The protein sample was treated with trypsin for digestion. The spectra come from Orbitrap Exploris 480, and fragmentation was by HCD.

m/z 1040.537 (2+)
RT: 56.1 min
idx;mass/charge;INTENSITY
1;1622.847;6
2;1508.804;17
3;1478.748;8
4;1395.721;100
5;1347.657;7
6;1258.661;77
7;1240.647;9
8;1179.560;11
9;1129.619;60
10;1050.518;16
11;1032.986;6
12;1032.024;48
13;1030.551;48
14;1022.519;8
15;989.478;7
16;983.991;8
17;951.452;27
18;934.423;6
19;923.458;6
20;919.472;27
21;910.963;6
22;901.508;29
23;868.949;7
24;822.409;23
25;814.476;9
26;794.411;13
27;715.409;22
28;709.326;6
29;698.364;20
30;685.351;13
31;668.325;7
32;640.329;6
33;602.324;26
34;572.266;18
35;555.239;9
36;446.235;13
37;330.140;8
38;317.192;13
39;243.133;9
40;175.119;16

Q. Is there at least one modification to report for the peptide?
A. No, none.

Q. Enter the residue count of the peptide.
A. Length: 19 residues.

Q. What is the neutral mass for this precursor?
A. Neutral mass = 2 × (m/z − 1.00728) = 2079.059 Da.

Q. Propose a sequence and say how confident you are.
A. IETNNLHEVESVLGVEAAR (high)

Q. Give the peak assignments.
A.
y1	175.119
b2	243.133
y3	317.192
int. TNN	330.140
y4	446.235
b5-NH3	555.239
b5	572.266
y6	602.324
b6-NH3	668.325
b6	685.351
y13++	698.364
y7	715.409
a7	794.411
y8	814.476
b7	822.409
y16++	868.949
y9	901.508
y17-NH3++	910.963
y17++	919.472
a8	923.458
b8-NH3	934.423
b8	951.452
y18++	983.991
a9	1022.519
y10	1030.551
prec-NH3++	1032.024
b9	1050.518
y11	1129.619
b10	1179.560
y12-H2O	1240.647
y12	1258.661
b12-H2O	1347.657
y13	1395.721
b13	1478.748
y14	1508.804
y15	1622.847

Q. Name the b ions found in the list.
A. b2, b5, b6, b7, b8, b9, b10 and b13.